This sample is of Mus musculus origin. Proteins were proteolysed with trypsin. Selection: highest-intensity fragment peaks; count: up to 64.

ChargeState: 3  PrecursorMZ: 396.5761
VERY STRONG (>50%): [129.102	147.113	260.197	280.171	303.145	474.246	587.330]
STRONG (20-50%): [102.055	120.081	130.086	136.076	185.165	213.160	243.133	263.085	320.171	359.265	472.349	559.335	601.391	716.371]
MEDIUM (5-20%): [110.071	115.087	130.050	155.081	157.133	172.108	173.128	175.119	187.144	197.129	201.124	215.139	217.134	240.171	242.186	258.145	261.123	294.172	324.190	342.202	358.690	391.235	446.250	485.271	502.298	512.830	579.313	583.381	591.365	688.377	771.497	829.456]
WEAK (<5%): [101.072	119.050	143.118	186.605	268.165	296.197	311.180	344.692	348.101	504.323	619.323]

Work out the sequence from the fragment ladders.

Precursor (3+) at m/z 396.5761: neutral mass 1186.706 Da.

Beginning at water plus a proton (19.018), read the y ions from the C-terminus:
y1 147.113: +128.095 = K
y2 260.197: +113.084 = L/I
y3 359.265: +99.068 = V
y4 472.349: +113.084 = L/I
y5 601.391: +129.042 = E
y7 771.497: +170.106 = a mass that would fit A + V, or G + L/I
Subtracting the last y ion from MH+: 416.22 = a gap that this step does not resolve

b ions read from the N-terminal end; the starting point is a proton (1.007):
b2 320.171: +319.164 = a mass that would fit R + Y
b4 474.246: +154.075 = a mass that would fit G + P
b5 587.330: +113.084 = L/I
b6 716.371: +129.041 = E
b7 829.456: +113.085 = L/I
Last b ion to whole peptide (MH+, less water): 340.25 = a gap that this step does not resolve

Given the precursor mass, the b ion at 320.171 and the y ion at 771.497 break bonds that are 97.05 apart: P
Given the precursor mass, the b ion at 474.246 and the y ion at 771.497 break bonds that are 57.02 apart: G

These singly charged ions give only part of the sequence: {319.164}PGLELVLK. L is written for L/I.

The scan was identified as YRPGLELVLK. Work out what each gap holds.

The gap of 319.164 is YR, calculated 319.164.
The whole peptide comes to 1186.707 Da, against 1186.706 measured.

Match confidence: 99%
Peak identities:
* 147.113 = y1
* 260.197 = y2
* 359.265 = y3
* 472.349 = y4
* 601.391 = y5
* 771.497 = y7
* 512.830 = y9(2+)
* 320.171 = b2
* 474.246 = b4
* 587.330 = b5
* 716.371 = b6
* 358.690 = b6(2+)
* 829.456 = b7
* 129.102 = y1-H2O
* 130.086 = y1-NH3
* 242.186 = y2-H2O
* 583.381 = y5-H2O
* 303.145 = b2-NH3
* 446.250 = a4
* 559.335 = a5
* 688.377 = a6
* 155.081 = int. PG
* 185.165 = int. LV-CO
* 213.160 = int. LV
* 215.139 = int. LE-CO
* 243.133 = int. LE
* 268.165 = int. PGL
* 311.180 = int. RPG
* 324.190 = int. ELV-H2O
* 342.202 = int. ELV
* 102.055 = E immonium
* 136.076 = Y immonium